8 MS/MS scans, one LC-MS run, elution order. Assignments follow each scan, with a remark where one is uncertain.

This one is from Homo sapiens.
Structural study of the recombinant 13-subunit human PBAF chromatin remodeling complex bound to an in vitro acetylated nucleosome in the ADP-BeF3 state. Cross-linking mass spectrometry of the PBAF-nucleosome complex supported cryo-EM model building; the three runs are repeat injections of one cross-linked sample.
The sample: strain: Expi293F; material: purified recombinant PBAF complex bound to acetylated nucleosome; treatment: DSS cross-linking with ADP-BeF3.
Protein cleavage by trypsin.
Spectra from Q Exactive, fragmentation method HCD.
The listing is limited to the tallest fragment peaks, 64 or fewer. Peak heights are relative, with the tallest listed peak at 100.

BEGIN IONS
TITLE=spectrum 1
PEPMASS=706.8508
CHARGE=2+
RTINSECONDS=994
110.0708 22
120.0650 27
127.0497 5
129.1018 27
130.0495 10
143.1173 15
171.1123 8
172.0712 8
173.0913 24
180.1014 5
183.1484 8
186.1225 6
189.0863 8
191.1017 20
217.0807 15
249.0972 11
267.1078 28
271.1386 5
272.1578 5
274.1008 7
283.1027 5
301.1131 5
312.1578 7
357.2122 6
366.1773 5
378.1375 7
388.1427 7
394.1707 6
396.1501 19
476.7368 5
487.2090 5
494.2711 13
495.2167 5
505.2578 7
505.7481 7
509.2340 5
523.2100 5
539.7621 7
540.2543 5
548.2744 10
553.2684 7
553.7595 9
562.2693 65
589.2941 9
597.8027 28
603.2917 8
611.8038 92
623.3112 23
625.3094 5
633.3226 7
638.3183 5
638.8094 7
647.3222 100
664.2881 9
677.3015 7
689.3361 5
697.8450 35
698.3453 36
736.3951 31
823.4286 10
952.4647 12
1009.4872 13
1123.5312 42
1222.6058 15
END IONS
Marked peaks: 120.0650 = y1 +T, 191.1017 = y2 +A, 677.3015 = y7, 357.2122 = b3 +KVE, 494.2711 = b4 +H, 623.3112 = b5 +E, 736.3951 = b6 +I, 823.4286 = b7 +S, 952.4647 = b8 +E, 476.7368 = b8^2, 1009.4872 = b9 +G, 1123.5312 = b10 +N, 562.2693 = b10^2, 1222.6058 = b11 +V, 611.8038 = b11^2, 647.3222 = b12^2 +A, 173.0913 = y2-H2O, 272.1578 = y3-H2O, 553.2684 = b10-H2O^2, 553.7595 = b10-NH3^2, 603.2917 = b11-NH3^2, 638.3183 = b12-H2O^2, 638.8094 = b12-NH3^2, 697.8450 = parent-H2O^2, 698.3453 = parent-NH3^2, 143.1173 = int(VA-CO), 171.1123 = int(VA), 172.0712 = int(GN), 189.0863 = int(SE-CO), 217.0807 = int(SE), 249.0972 = int(EH-H2O), 267.1078 = int(EH), 271.1386 = int(GNV), 274.1008 = int(SEG), 283.1027 = int(EGN-H2O), 301.1131 = int(EGN), 366.1773 = int(VEH), 378.1375 = int(EHE-H2O), 388.1427 = int(SEGN), 396.1501 = int(EHE), 495.2167 = int(VEHE), 509.2340 = int(EHEI), 110.0708 = H immonium
Candidate: KVEHEISEGNVAT - confident
Mass error: -5.1 ppm | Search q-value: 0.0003 | Peptide ends: one end was not made by the enzyme | Order taken from the database: K1-E3

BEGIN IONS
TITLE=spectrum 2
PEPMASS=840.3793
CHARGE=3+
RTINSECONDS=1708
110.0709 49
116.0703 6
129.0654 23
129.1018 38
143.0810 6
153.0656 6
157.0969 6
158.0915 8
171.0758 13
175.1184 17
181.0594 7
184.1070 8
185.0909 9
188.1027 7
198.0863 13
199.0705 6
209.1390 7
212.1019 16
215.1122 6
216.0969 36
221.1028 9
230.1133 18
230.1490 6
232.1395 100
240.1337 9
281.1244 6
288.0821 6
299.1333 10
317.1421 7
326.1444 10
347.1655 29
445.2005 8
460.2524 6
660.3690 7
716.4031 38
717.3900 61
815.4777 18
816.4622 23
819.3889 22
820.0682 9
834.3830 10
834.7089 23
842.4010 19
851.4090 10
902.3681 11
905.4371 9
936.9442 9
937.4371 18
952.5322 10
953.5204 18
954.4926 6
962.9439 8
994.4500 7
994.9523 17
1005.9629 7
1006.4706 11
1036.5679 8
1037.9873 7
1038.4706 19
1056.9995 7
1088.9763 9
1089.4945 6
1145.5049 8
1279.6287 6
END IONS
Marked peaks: 175.1184 = y1 +R, 232.1395 = y2 +G, 347.1655 = y3 +N(deam), 460.2524 = y4 +L, 660.3690 = y6 +SL, 717.3900 = y7 +G, 816.4622 = y8 +V, 953.5204 = y9 +H, 851.4090 = y15^2, 937.4371 = y17^2 +GD, 994.4500 = y18^2 +N, 1037.9873 = y19^2 +S, 1145.5049 = y21^2 +NT, 129.0654 = b2 +GA, 230.1133 = b3 +T, 445.2005 = b5 +NT, 158.0915 = y1-NH3, 215.1122 = y2-NH3, 1279.6287 = y12-CH4SO, 842.4010 = y15-H2O^2, 905.4371 = y17-CH4SO^2, 212.1019 = b3-H2O, 326.1444 = b4-H2O, 834.3830 = parent-H2O^3, 834.7089 = parent-NH3^3, 129.1018 = int(VG-CO), 157.0969 = int(VG), 188.1027 = int(TN-CO), 198.0863 = int(TN-H2O), 216.0969 = int(TN), 230.1490 = int(TK), 299.1333 = int(TNT-H2O), 317.1421 = int(TNT), 110.0709 = H immonium
Candidate: GATNTSNGDTKENEM(ox)HVGSLLN(deam)GR - confident
Mass error: -7.7 ppm | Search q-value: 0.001 | Order taken from the database: G1-A2, N4-T5, G8-D9, T10-M15, S19-L20

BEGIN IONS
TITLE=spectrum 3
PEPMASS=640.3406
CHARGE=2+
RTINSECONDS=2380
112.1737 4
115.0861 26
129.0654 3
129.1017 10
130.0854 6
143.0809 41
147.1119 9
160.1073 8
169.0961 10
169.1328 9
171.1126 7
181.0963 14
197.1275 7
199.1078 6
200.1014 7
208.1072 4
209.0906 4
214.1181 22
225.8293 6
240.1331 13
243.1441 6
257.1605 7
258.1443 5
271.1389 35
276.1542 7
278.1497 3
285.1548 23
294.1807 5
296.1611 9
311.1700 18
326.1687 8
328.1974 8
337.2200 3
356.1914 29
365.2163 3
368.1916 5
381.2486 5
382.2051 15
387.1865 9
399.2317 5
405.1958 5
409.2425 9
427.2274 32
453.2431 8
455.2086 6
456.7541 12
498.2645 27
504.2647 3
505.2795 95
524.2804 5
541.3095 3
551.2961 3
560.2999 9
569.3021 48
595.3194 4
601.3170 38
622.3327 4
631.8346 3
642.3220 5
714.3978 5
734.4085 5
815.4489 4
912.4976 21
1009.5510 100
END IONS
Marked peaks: 147.1119 = y1 +K, 276.1542 = y2 +E, 405.1958 = y3 +E, 504.2647 = y4 +V, 601.3170 = y5 +P, 714.3978 = y6 +L, 815.4489 = y7 +T, 912.4976 = y8 +P, 456.7541 = y8^2, 1009.5510 = y9 +P, 505.2795 = y9^2, 143.0809 = b2 +AA, 271.1389 = b3 +Q, 368.1916 = b4 +P, 129.1017 = y1-H2O, 130.0854 = y1-NH3, 258.1443 = y2-H2O, 387.1865 = y3-H2O, 560.2999 = y10-H2O^2, 115.0861 = a2, 243.1441 = a3, 631.8346 = parent-NH3^2, 169.1328 = int(PV-CO), 171.1126 = int(PT-CO), 181.0963 = int(PT-H2O), 197.1275 = int(PV), 199.1078 = int(PT), 200.1014 = int(AQ), 278.1497 = int(PPT-H2O), 296.1611 = int(PPT), 326.1687 = int(PVE), 409.2425 = int(PPTL), 455.2086 = int(PVEE)
Candidate: AAQPPTLPVEEK - probable
Mass error: -12.0 ppm | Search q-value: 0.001 | Peptide ends: one end was not made by the enzyme | Order taken from the database: none

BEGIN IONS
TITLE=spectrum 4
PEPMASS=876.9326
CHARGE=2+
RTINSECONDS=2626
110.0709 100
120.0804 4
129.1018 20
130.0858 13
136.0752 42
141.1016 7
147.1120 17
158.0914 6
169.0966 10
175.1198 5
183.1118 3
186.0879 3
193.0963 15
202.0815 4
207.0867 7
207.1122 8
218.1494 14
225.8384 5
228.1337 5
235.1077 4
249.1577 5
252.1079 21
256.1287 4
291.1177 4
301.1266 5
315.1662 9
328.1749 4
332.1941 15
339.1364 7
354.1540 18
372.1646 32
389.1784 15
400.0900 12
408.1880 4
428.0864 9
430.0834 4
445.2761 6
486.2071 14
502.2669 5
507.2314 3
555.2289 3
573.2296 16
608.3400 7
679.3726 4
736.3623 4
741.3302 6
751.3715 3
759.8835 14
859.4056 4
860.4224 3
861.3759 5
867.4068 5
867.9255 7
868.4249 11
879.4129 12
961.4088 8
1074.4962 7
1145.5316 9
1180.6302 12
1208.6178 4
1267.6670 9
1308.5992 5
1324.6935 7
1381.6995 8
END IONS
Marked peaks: no ion series assigned
Candidate: unidentified

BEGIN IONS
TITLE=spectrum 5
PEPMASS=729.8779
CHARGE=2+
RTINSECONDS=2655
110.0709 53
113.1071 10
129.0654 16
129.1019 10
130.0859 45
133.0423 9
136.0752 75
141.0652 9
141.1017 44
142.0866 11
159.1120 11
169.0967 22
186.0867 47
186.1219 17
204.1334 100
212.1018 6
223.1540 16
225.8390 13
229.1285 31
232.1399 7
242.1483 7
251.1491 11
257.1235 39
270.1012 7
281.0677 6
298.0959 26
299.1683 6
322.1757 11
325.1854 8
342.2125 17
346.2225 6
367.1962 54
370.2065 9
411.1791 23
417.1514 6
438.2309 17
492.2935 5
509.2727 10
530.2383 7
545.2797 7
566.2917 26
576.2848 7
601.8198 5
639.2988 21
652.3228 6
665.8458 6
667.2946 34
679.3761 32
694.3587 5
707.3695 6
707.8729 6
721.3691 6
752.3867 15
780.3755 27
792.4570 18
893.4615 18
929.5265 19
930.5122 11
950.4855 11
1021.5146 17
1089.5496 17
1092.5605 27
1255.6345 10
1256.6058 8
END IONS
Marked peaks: no ion series assigned
Candidate: unknown

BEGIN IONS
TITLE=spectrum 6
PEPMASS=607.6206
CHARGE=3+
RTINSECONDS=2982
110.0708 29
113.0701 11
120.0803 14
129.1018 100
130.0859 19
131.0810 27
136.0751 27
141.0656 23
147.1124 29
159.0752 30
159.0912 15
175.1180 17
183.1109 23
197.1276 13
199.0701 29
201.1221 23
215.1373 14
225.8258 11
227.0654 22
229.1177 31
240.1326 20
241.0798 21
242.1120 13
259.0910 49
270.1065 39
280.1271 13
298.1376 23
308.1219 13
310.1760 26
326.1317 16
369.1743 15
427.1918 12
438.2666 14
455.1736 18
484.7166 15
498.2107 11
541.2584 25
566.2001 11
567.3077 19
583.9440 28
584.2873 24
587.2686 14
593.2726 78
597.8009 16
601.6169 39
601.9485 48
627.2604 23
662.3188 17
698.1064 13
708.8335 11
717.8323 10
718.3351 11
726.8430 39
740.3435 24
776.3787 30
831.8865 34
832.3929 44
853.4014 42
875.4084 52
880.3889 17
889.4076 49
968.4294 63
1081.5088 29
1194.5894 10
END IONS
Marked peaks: 147.1124 = y1 +K, 310.1760 = y2 +Y, 438.2666 = y3 +K, 567.3077 = y4 +E, 853.4014 = y7 +GND, 968.4294 = y8 +D, 484.7166 = y8^2, 1081.5088 = y9 +L, 541.2584 = y9^2, 1194.5894 = y10 +I, 597.8009 = y10^2, 662.3188 = y11^2 +E, 726.8430 = y12^2 +E, 776.3787 = y13^2 +V, 831.8865 = y14^2 +E(-h2o), 875.4084 = y15^2 +S, 583.9440 = y15^3, 159.0752 = b2 +AS, 270.1065 = b3 +E(-h2o), 369.1743 = b4 +V, 498.2107 = b5 +E, 627.2604 = b6 +E, 740.3435 = b7 +I, 129.1018 = y1-H2O, 130.0859 = y1-NH3, 717.8323 = y12-H2O^2, 718.3351 = y12-NH3^2, 141.0656 = b2-H2O, 131.0810 = a2, 242.1120 = a3, 601.6169 = parent-H2O^3, 601.9485 = parent-NH3^3, 199.0701 = int(SE(-h2o)), 201.1221 = int(VE-CO), 229.1177 = int(VE), 241.0798 = int(EE-H2O), 259.0910 = int(EE), 280.1271 = int(SE(-h2o)V-H2O), 298.1376 = int(SE(-h2o)V), 136.0751 = Y immonium, 832.3929 = y14^2+i
Candidate: ASE(-h2o)VEEILDGNDEKYK - probable; AS(-h2o)EVEEILDGNDEKYK - unlikely
The site of the modification is ambiguous.
Mass error: -4.2 ppm | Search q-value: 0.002 | Order taken from the database: G10-D12

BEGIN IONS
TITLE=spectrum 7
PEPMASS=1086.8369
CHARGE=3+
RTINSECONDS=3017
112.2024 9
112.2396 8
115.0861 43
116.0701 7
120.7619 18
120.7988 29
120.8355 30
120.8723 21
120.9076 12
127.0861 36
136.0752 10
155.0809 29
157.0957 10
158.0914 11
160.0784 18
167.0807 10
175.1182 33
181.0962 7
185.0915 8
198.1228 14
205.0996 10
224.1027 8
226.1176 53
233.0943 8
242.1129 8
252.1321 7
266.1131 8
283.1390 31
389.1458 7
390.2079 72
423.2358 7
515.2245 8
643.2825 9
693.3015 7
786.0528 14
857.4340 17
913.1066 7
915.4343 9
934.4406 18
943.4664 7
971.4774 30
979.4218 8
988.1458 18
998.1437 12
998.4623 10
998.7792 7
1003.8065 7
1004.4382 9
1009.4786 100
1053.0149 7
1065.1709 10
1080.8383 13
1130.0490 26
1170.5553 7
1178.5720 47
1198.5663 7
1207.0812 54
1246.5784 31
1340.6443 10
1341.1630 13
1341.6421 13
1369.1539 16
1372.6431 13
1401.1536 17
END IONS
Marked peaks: 175.1182 = y1 +R, 390.2079 = y3 +QS, 693.3015 = y6 +GMD, 979.4218 = y9 +AQS, 1246.5784 = y12 +PGL, 857.4340 = y16^2, 971.4774 = y19^2 +GGN, 1053.0149 = y20^2 +Y, 1130.0490 = y22^2 +PG, 1178.5720 = y23^2 +P, 1207.0812 = y24^2 +G, 1372.6431 = y27^2 +PSM(ox), 1401.1536 = y28^2 +G, 1009.4786 = y30^3 +PQ, 233.0943 = b2 +MT, 515.2245 = b5 +PQG, 158.0914 = y1-NH3, 1198.5663 = y24-NH3^2, 1340.6443 = y27-CH4SO^2, 1369.1539 = y28-CH4SO^2, 205.0996 = a2, 1080.8383 = parent-H2O^3, 127.0861 = int(GP-CO), 155.0809 = int(GP), 157.0957 = int(PS-CO), 167.0807 = int(PS-H2O), 185.0915 = int(PS), 198.1228 = int(PQ-CO), 224.1027 = int(GPS-H2O), 226.1176 = int(PQ), 242.1129 = int(GPS), 252.1321 = int(GPP), 283.1390 = int(PQG), 389.1458 = int(GPSM(ox)), 136.0752 = Y immonium
Candidate: MTPQGPSM(ox)GPPGYGGNPSVR(me2)PGLAQSGMDQSR - unlikely

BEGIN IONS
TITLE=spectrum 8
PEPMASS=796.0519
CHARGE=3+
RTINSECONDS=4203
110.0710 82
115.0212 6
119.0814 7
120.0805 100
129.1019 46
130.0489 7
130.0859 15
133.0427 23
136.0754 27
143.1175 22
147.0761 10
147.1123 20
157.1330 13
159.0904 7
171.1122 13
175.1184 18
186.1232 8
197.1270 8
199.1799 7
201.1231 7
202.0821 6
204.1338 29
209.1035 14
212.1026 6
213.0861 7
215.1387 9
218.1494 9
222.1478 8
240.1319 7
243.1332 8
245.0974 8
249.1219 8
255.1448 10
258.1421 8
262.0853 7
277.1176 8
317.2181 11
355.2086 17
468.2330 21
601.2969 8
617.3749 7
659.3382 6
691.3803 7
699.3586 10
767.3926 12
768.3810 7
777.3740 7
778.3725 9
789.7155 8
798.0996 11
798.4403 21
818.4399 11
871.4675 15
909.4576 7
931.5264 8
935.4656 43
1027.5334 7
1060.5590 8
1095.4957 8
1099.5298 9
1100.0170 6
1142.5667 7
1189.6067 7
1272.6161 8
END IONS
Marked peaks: 147.1123 = y1 +K, 204.1338 = y2 +G, 317.2181 = y3 +L, 691.3803 = y6 +TC(cam)I, 935.4656 = y8 +PM(ox), 468.2330 = y8^2, 1095.4957 = y9 +C(cam), 258.1421 = b2 +KE, 818.4399 = b7, 931.5264 = b8 +L, 1060.5590 = b9 +E, 1189.6067 = b10 +E, 129.1019 = y1-H2O, 130.0859 = y1-NH3, 186.1232 = y2-H2O, 871.4675 = y8-CH4SO, 240.1319 = b2-H2O, 789.7155 = parent-H2O^3, 120.0805 = F immonium, 133.0427 = C(cam) immonium
Candidate: KEVFLSNLEETC(cam)PM(ox)TC(cam)ILGK picked at isotope +1 - confident
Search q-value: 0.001 | Order taken from the database: K1-E2, V3-N7, P13-M14, T15-I17